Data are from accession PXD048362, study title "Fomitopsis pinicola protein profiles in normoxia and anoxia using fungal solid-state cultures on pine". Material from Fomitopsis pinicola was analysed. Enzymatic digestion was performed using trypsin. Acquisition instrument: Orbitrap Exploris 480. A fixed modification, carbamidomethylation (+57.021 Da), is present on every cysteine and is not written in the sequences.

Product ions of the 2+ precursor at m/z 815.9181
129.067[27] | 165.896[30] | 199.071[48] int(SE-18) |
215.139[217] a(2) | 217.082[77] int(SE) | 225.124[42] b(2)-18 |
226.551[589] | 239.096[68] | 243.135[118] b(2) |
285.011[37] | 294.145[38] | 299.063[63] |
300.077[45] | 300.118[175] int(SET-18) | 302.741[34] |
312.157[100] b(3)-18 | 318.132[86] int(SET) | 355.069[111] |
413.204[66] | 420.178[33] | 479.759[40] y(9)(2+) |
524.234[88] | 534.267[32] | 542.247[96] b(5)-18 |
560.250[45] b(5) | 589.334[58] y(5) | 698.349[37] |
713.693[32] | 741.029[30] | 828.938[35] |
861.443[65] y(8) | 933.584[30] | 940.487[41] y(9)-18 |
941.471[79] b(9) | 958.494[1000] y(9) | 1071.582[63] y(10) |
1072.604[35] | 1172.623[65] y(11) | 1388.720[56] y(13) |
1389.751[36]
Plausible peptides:
1. EISETLPGNTSLQNK (99%)
Modified residues: none; Chemical formula: C68H115N19O27; Backbone bonds with an ion: 7 of 14; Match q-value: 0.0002; Precursor neutral mass: 1629.822 Da; Order not shown by the fragments: E1-I2, S3-E4, G8-N9, S11-K15